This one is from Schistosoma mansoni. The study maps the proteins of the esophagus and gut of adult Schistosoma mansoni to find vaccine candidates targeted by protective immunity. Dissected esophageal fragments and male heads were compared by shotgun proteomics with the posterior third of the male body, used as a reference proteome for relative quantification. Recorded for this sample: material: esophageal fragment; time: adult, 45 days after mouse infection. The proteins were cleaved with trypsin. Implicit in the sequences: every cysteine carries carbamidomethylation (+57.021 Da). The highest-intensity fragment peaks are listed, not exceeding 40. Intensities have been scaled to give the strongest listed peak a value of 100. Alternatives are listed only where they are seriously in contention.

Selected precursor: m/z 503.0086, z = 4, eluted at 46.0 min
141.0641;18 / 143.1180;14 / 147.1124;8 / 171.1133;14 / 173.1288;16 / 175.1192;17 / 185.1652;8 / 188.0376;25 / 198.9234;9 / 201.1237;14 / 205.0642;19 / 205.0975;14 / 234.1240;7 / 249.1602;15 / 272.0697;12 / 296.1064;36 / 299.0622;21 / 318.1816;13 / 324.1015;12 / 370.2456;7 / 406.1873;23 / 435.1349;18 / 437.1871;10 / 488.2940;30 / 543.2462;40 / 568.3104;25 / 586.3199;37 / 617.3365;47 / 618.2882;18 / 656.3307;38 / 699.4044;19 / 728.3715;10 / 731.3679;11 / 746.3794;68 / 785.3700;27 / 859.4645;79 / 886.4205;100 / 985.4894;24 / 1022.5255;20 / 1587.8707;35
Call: KQLESLQCYLEEANRK
Match confidence: almost certain
Calculated monoisotopic mass: 2008.0048 Da
Precursor mass error: +0.3 ppm
Intensity explained: 37%
From protein: Putative merlin/moesin/ezrin/radixin (G4VND1)
Protein positions: 379-394
Precursor neutral mass: 2008.005 Da
Peaks accounted for: [(147.11, "y1"), (370.25, "b3"), (437.19, "internal CYL"), (488.29, "y4"), (568.31, "b5-H2O"), (586.32, "b5"), (617.34, "y5"), (699.40, "b6"), (728.37, "y6-H2O"), (746.38, "y6"), (859.46, "y7"), (1022.53, "y8")]
Likely co-fragmented peptide: GM(+15.99)FGLVTELHCAR (3+, m/z 502.91): y1 175.12, b2 205.06, y3 406.19, y4 543.25, y5 656.33, y6 785.37, y7 886.42, y8 985.49